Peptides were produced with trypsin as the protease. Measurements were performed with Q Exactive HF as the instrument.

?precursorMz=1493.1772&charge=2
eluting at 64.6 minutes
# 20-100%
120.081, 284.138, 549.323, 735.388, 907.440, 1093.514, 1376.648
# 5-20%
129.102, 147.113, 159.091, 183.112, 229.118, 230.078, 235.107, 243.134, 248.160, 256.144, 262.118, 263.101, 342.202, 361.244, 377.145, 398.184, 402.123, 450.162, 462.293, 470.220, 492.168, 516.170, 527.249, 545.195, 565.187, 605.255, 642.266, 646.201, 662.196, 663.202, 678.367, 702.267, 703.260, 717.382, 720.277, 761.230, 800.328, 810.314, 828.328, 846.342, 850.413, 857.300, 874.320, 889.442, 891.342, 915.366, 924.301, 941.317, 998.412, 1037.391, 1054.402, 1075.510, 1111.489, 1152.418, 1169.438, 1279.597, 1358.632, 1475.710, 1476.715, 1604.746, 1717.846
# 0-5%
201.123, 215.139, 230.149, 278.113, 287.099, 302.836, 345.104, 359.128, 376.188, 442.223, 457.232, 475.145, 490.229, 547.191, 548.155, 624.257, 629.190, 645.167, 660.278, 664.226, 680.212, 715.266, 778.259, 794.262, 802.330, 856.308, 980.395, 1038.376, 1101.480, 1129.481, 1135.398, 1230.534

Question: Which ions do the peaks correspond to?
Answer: y1 +K (147.113); y2 +T (248.160); y3 +L (361.244); y4 +T (462.293); y5 +S (549.323); y6 +E (678.367); y7 +G (735.388); y8 +D (850.413); y9 +G (907.440); y10 +W (1093.514); y11 +W (1279.597); y12 +P (1376.648); y13 +V (1475.710); y14 +E (1604.746); y15 +L (1717.846); b2 +LD (229.118); b3 +F (376.188); b4 +N (490.229); b5 +D (605.255); b6 +D (720.277); b8 +GN (891.342); b9 +Y (1054.402); b10 +D (1169.438); y1-H2O (129.102); y2-H2O (230.149); y7-H2O (717.382); y10-H2O (1075.510); y12-H2O (1358.632); b6-H2O (702.267); b6-NH3 (703.260); b8-NH3 (874.320); b9-NH3 (1037.391); b10-NH3 (1152.418); a2 (201.123); internal TL (215.139); internal ND (230.078); internal DF-CO (235.107); internal LE (243.134); internal PW-CO (256.144); internal FN (262.118); internal DF (263.101); internal NY (278.113); internal PW (284.138); internal DGN (287.099); internal VLE (342.202); internal NDD (345.104); internal DFN (377.145); internal NDDG (402.123); internal DGNY (450.162); internal DVLE (457.232); internal PWW (470.220); internal DFND (492.168); internal PWWGD (642.266); immonium F (120.081); immonium W (159.091); y13 iso1 (1476.715)

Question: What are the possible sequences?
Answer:
1. LDFNDDGNYDVLEVPWWGDGESTLTK - 99%

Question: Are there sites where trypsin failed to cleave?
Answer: Missed cleavages: none.